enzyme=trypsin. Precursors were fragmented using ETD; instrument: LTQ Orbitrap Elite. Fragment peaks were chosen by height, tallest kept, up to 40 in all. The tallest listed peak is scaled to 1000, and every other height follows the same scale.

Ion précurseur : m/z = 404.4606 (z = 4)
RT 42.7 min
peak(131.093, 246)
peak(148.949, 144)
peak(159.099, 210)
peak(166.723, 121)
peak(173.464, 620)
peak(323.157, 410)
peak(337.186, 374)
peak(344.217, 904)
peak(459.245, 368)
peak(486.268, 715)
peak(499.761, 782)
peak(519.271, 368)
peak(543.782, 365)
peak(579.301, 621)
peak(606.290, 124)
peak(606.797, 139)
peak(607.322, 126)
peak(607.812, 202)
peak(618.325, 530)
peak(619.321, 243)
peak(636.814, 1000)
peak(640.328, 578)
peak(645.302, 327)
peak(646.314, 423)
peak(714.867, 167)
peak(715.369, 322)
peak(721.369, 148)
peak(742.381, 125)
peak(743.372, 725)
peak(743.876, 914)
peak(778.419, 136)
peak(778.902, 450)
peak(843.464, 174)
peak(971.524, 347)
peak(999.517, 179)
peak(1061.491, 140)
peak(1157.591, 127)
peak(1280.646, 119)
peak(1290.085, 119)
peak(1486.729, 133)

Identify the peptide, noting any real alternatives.
FTASPPKPQDADRGK (99%)

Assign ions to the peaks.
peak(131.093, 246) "z1"
peak(148.949, 144) "unknown"
peak(159.099, 210) "unknown"
peak(166.723, 121) "unknown"
peak(173.464, 620) "unknown"
peak(323.157, 410) "z6(2+)"
peak(337.186, 374) "c3"
peak(344.217, 904) "z3"
peak(459.245, 368) "z4"
peak(486.268, 715) "c9(2+)"
peak(499.761, 782) "z9(2+)"
peak(519.271, 368) "unknown"
peak(543.782, 365) "c10(2+)"
peak(579.301, 621) "c11(2+)"
peak(606.290, 124) "unknown"
peak(606.797, 139) "unknown"
peak(607.322, 126) "unknown"
peak(607.812, 202) "unknown"
peak(618.325, 530) "c6"
peak(619.321, 243) "unknown"
peak(636.814, 1000) "c12(2+)"
peak(640.328, 578) "z12(2+)"
peak(645.302, 327) "z6"
peak(646.314, 423) "z6+H"
peak(714.867, 167) "c13(2+)"
peak(715.369, 322) "unknown"
peak(721.369, 148) "unknown"
peak(742.381, 125) "unknown"
peak(743.372, 725) "c14(2+)"
peak(743.876, 914) "c14(2+) 13C"
peak(778.419, 136) "unknown"
peak(778.902, 450) "unknown"
peak(843.464, 174) "c8"
peak(971.524, 347) "c9"
peak(999.517, 179) "z9+H"
peak(1061.491, 140) "unknown"
peak(1157.591, 127) "c11"
peak(1280.646, 119) "unknown"
peak(1290.085, 119) "unknown"
peak(1486.729, 133) "unknown"

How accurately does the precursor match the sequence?
The calculated m/z comes out at 404.4613, for an error of -1.8 ppm.